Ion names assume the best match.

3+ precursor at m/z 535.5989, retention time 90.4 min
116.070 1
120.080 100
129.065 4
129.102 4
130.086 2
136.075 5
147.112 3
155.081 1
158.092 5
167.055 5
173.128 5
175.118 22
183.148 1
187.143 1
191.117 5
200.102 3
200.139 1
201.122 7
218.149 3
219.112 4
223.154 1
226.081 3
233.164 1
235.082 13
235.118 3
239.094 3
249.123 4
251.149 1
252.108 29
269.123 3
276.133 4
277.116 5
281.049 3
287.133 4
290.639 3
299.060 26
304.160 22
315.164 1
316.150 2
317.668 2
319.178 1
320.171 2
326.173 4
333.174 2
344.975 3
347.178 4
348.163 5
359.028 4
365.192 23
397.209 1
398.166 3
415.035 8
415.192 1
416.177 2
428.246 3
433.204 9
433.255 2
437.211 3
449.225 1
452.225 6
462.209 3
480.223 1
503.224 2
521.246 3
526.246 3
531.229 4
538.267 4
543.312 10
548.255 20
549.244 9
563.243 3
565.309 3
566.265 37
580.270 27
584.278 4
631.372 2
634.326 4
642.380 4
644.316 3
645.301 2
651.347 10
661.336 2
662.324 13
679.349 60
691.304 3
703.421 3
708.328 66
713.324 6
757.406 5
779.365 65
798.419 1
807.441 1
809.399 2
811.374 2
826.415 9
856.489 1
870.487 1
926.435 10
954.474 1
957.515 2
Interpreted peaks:
- y1, 175.118
- y2, 304.160
- y3, 433.204
- y4, 580.270
- y4++, 290.639
- y6, 708.328
- y7, 779.365
- y8, 926.435
- b2, 252.108
- b3, 365.192
- b4, 452.225
- b5, 566.265
- b6, 679.349
- b7, 826.415
- b9, 954.474
- y1-NH3, 158.092
- y2-NH3, 287.133
- y3-H2O, 415.192
- y3-NH3, 416.177
- y4-NH3, 563.243
- y6-NH3, 691.304
- b2-NH3, 235.082
- b3-H2O, 347.178
- b3-NH3, 348.163
- b5-H2O, 548.255
- b5-NH3, 549.244
- b6-H2O, 661.336
- b6-NH3, 662.324
- a7, 798.419
- internal-AG, 129.065
- internal-IS-CO, 173.128
- internal-FA-CO, 191.117
- internal-AGA, 200.102
- internal-IS, 201.122
- internal-FA, 219.112
- internal-HI-CO, 223.154
- internal-FE-CO, 249.123
- internal-HI, 251.149
- internal-FAG, 276.133
- internal-FE, 277.116
- internal-ISN, 315.164
- internal-ISNL, 428.246
- F immonium, 120.080
Best hit: NHISNLFAGAFEER
ID confidence: 99%
Molecular formula: C71H105N21O22
Backbone bonds with an ion: 12 of 13
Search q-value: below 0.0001
Stretches of unproven order: N1-H2

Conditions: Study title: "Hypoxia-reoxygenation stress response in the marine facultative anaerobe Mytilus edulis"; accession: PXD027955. Organism(s): Mytilus edulis. Experimental condition: material: digestive gland mitochondria; extract: phosphoprotein enrichment; treatment: normoxic control. The digestion used trypsin. The mass spectrometer used for acquisition was Q Exactive.